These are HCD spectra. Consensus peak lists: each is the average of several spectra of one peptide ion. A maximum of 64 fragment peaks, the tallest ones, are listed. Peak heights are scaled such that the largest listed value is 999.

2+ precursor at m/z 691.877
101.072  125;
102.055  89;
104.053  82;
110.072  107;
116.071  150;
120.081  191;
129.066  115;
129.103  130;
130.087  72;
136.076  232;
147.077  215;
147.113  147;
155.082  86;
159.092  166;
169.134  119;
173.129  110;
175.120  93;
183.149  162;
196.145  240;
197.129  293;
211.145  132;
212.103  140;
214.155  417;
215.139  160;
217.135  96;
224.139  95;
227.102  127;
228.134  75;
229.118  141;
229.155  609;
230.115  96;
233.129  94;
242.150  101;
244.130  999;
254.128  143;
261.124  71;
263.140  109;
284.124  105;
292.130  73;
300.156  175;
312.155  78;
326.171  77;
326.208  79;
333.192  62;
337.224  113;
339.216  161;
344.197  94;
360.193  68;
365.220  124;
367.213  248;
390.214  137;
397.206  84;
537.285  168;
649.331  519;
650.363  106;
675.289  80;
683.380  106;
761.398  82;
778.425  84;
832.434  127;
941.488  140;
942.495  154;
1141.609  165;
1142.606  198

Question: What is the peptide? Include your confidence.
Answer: QISLYQLFGWK
Certainty: 99%

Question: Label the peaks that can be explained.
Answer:
* 147.113 = y1
* 333.192 = y2
* 390.214 = y3
* 537.285 = y4
* 650.363 = y5
* 778.425 = y6
* 941.488 = y7
* 1141.609 = y9
* 242.150 = b2
* 129.103 = y1-H2O
* 130.087 = y1-NH3
* 761.398 = y6-NH3
* 224.139 = b2-H2O
* 312.155 = b3-NH3
* 101.072 = a1
* 214.155 = a2
* 120.081 = imm(F)
* 136.076 = imm(Y)
* 159.092 = imm(W)
* 942.495 = y7 iso1
* 1142.606 = y9 iso1

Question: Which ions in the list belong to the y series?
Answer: y1, y2, y3, y4, y5, y6, y7 and y9.

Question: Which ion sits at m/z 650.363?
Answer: The ion y5 accounts for m/z 650.363: the last 5 residues (LFGWK), charge 1+.

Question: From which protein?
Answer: Glutamyl-Q tRNA(Asp) synthetase (gluQ, P27305), residues 211 to 221.